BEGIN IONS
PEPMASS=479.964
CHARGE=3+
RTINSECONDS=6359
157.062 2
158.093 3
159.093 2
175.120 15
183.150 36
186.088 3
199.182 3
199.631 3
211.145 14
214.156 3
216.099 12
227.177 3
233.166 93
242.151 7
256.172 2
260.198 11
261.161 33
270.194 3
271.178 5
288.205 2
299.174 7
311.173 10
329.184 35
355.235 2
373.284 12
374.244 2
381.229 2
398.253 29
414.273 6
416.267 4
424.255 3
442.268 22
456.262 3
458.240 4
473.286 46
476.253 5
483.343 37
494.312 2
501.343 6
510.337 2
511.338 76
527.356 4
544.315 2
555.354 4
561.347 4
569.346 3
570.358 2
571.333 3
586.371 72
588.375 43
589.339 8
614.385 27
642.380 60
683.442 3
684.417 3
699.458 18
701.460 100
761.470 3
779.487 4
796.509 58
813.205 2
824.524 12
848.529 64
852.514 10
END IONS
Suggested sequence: RLQLMPILGQLR
Posterior probability: 99%
Molecular formula: C64H116N20O15S
Matched intensity: 47%
Backbone bonds with an ion: 10 of 11
Protein: Methenyltetrahydrofolate synthase domain-containing protein (A0A8R2AK25)
Protein's organism: Bombyx mori
Measured neutral mass: 1436.870 Da
Annotation: 158.09 -> y1-NH3, 175.12 -> y1, 199.63 -> b3 2+, 256.17 -> b4 2+, 270.19 -> b2, 271.18 -> y2-NH3, 288.21 -> y2, 299.17 -> internal-LGQ, 355.24 -> internal-LQL, 381.23 -> b3-NH3, 398.25 -> b3, 416.27 -> y3, 456.26 -> y4-NH3, 473.29 -> y4, 483.34 -> a4, 494.31 -> b4-NH3, 511.34 -> b4, 569.35 -> y5-NH3, 586.37 -> y5, 614.39 -> a5, 642.38 -> b5, 699.46 -> y6, 779.49 -> y7-NH3, 796.51 -> y7, 824.52 -> a7, 852.51 -> b7

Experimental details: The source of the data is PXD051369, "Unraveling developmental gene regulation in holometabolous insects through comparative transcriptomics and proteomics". The origin of the sample is Bombyx mori. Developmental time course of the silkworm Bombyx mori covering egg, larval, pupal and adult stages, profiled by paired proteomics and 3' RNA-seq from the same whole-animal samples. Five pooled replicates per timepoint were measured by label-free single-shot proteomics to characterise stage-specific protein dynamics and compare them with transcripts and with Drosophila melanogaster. Sample conditions: material: whole animal; time: egg, freshly laid (white); stage: egg. Proteins were cut into peptides with trypsin. Instrument: Orbitrap Exploris 480 (fragmentation by HCD).